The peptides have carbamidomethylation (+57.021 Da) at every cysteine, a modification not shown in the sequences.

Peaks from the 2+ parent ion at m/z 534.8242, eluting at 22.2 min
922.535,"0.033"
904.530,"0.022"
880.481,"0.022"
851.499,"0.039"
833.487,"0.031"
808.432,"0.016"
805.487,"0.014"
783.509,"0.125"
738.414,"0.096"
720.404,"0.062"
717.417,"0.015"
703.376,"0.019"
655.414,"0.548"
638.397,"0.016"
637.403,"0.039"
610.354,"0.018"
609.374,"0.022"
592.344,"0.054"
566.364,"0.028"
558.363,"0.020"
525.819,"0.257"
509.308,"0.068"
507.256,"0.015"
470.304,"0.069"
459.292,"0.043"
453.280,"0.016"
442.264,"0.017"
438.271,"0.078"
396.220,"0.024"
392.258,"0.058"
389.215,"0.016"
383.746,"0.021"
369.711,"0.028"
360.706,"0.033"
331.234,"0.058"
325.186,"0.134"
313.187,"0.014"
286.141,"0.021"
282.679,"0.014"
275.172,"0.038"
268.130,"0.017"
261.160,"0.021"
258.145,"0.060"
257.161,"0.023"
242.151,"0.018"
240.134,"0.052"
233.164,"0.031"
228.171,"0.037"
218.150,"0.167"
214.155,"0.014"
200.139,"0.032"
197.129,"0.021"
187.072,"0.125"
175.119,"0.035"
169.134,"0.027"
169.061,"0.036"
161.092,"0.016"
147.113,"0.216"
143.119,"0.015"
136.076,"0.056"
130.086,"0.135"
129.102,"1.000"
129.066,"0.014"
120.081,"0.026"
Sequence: EGVKPVQLAK
ID confidence: firm
PTMs: none | Elemental formula: C48H85N13O14 | Calculated monoisotopic mass: 1067.6339 Da | Explained intensity: 87% | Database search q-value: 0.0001 | Measured neutral mass: 1067.634 Da | Stretches of unproven order: none
Fragment ions:
129.10,y1-18
130.09,y1-17
147.11,y1
169.06,b2-18
169.13,internal-PV-28
187.07,b2
197.13,internal-PV
200.14,y2-18
214.16,internal-QL-28
218.15,y2
228.17,internal-VK
242.15,internal-QL
258.15,a3
268.13,b3-18
286.14,b3
313.19,internal-QLA
325.19,internal-PVQ
331.23,y3
360.71,b7-18(2+)
369.71,b7(2+)
383.75,y7-17(2+)
392.26,y7(2+)
396.22,b4-18
438.27,internal-PVQL
442.26,y4-17
453.28,internal-KPVQ
459.29,y4
470.30,y9(2+)
509.31,internal-PVQLA
525.82,precursor-18(2+)
558.36,y5
592.34,b6-18
610.35,b6
655.41,y6
720.40,b7-18
738.41,b7
783.51,y7
833.49,b8-18
851.50,b8
904.53,b9-18
922.54,b9

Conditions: Conditions of this sample: organism: Metallosphaera javensis; material: whole cells; treatment: none (host monoculture). Digestion: trypsin. Measured on Orbitrap Exploris 480 (HCD).